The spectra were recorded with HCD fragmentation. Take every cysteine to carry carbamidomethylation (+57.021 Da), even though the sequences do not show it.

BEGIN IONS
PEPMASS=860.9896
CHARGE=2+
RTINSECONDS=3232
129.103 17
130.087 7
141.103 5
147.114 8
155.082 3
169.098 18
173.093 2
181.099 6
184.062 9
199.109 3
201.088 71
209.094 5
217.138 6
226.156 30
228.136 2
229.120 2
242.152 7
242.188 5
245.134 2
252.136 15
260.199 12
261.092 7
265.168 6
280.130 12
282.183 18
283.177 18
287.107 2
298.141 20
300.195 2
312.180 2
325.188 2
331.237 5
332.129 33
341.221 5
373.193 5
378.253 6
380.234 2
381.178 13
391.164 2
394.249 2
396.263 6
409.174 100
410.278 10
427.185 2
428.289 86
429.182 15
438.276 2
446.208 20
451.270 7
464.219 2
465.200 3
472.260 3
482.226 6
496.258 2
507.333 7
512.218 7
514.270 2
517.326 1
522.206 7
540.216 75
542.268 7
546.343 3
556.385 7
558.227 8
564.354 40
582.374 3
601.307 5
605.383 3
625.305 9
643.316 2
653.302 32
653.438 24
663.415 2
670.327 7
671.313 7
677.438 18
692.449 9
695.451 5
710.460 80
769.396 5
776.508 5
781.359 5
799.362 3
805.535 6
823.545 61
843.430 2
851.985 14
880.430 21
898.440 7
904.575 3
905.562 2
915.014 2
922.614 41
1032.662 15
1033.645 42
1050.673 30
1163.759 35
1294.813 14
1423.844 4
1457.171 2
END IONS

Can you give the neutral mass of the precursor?
1719.965 Da, which is the difference m/z − 1.00728 multiplied by 2.

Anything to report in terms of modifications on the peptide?
No.

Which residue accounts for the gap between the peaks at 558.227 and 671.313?
That is a gap of 113.086, so it matches leucine or isoleucine (L/I) (residue mass 113.084).

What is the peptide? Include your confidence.
EPAEMIQVLGPKPALK
Est. probability: 99%

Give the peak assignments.
y1-H2O = 129.103, y1-NH3 = 130.087, PA-CO internal = 141.103, y1 = 147.114, GP internal = 155.082, PA internal = 169.098, AE-CO internal = 173.093, a2 = 199.109, AE internal = 201.088, b2-H2O = 209.094, MI-CO internal = 217.138, PK internal = 226.156, QV internal = 228.136, IQ internal = 242.152, y2-H2O = 242.188, MI internal = 245.134, y2 = 260.199, EM internal = 261.092, b3-H2O = 280.130, PAL internal = 282.183, GPK internal = 283.177, b3 = 298.141, y3 = 331.237, AEM internal = 332.129, IQV internal = 341.221, MIQ internal = 373.193, GPKP internal = 380.234, PKPA internal = 394.249, LGPK internal = 396.263, b4-H2O = 409.174, y4-H2O = 410.278, b4 = 427.185, y4 = 428.289, PAEM internal = 429.182, MIQV internal = 472.260, PKPAL internal = 507.333, y10-NH3++ = 517.326, b5-H2O = 540.216, PAEMI internal = 542.268, y5 = 556.385, b5 = 558.227, a6 = 643.316, b6-H2O = 653.302, y6 = 653.438, PAEMIQ internal = 670.327, b6 = 671.313, y7 = 710.460, b7-H2O = 781.359, y8 = 823.545, precursor-H2O++ = 851.985, b8-H2O = 880.430, b8 = 898.440, y9 = 922.614, y10-NH3 = 1033.645, y10 = 1050.673, y11 = 1163.759, y13 = 1423.844

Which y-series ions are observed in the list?
y1, y2, y3, y4, y5, y6, y7, y8, y9, y10, y11 and y13.

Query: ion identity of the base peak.
The signal at m/z 409.174 is annotated b4-H2O: the first 4 residues (EPAE), charge 1+ after loss of water.